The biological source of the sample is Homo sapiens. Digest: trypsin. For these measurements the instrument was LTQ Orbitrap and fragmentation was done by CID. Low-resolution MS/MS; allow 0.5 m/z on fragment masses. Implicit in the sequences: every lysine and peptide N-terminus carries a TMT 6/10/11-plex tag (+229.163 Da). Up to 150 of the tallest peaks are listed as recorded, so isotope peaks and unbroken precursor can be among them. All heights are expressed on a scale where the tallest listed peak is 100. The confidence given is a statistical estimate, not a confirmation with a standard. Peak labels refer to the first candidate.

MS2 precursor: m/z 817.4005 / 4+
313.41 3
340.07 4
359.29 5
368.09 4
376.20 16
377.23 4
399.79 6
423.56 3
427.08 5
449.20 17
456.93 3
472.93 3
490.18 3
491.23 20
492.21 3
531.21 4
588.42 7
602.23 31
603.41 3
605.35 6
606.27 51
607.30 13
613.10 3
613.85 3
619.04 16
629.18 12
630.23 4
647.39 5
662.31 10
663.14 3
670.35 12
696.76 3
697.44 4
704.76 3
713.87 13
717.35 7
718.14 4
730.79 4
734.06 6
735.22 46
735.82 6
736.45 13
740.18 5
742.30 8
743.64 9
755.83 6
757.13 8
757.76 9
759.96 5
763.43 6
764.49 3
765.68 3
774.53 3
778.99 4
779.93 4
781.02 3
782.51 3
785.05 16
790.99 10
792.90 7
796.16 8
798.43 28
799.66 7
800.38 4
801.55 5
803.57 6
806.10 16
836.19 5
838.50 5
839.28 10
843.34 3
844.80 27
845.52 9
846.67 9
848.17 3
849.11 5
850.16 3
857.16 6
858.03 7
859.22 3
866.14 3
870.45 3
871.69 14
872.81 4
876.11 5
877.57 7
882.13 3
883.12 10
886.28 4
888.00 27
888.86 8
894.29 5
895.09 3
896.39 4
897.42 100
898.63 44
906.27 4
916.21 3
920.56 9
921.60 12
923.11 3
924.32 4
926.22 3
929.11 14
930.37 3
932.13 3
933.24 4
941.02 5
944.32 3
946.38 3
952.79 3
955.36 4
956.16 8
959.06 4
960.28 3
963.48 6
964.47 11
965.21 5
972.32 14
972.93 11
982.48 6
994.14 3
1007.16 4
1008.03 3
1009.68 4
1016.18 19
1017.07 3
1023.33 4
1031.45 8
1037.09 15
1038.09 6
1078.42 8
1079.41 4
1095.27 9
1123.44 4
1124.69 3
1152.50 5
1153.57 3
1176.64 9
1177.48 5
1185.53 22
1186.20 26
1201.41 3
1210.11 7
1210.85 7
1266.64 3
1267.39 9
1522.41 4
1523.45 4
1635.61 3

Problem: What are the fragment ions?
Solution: y1 (376.20), y1 iso1 (377.23), b7(2+) (449.20), y2 (491.23), y2 iso1 (492.21), b3 (531.21), b4 (602.23), b4 iso1 (603.41), y3 (606.27), y3 iso1 (607.30), b10(2+) (619.04), b11(2+) (662.31), y9(2+) (670.35), y10(2+) (713.87), y4-H2O (717.35), y4 (735.22), b6 (798.43), y13(2+) (871.69), b7 (897.42), y14(2+) (929.11), y6-NH3 (946.38), b17(2+) (964.47), y15(2+) (972.32), y16(2+) (1016.18), y7 (1078.42), y7 iso1 (1079.41), b19(2+) (1095.27), y19-H2O(2+) (1176.64), y19(2+) (1185.53)

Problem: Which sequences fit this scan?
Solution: {"ETAAPVVPELSSDIDSSNFDDIEDDK": 0.99}

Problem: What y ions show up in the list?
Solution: y1, y2, y3, y4, y7, y9, y10, y13, y14, y15, y16 and y19.

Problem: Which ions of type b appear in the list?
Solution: b3, b4, b6, b7, b10, b11, b17 and b19.

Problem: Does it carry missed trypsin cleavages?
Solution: Missed cleavages: none.

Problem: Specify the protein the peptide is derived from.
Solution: Rho-associated protein kinase 2 (ROCK2, O75116), residues 366 to 391.